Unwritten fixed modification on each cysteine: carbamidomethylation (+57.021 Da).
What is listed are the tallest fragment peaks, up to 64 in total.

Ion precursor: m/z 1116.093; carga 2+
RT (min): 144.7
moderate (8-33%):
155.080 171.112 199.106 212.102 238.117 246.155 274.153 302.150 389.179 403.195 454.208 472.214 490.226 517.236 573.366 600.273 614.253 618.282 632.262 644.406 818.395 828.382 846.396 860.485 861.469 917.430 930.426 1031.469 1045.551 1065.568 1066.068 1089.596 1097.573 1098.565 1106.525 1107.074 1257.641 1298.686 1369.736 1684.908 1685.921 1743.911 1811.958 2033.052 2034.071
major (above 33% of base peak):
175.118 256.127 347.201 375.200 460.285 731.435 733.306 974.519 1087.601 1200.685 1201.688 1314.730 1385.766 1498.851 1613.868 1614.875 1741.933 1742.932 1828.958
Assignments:
y1	175.118
y2	246.155
y3	347.201
y4	460.285
y5	573.366
y6	644.406
y7	731.435
y8	860.485
y9	974.519
y10	1087.601
y11	1200.685
y12	1314.730
y13	1385.766
y14	1498.851
y15	1613.868
y16	1684.908
y17	1741.933
y18	1828.958
y20	2033.052
b2	199.106
b3	256.127
b4	403.195
b5	490.226
b7	618.282
b8	733.306
b9	846.396
b10	917.430
b11	1031.469
b13	1257.641
b3-H2O	238.117
b5-H2O	472.214
b7-H2O	600.273
b9-H2O	828.382
a2	171.112
a4	375.200
a9	818.395
prec-H2O++	1107.074
int PG	155.080
int PGF	302.150
int PGFS	389.179
int PGFSGA	517.236
y11 iso1	1201.688
y15 iso1	1614.875
y16 iso1	1685.921
y17 iso1	1742.932
y20 iso1	2034.071
Rank 1: TPGFSGADLANLLNESAILTAR 90%
Modifications: none; Explained intensity: 86%; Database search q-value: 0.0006; Precursor neutral mass: 2230.171 Da

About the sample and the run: For digestion, trypsin was used. Acquired on Q Exactive.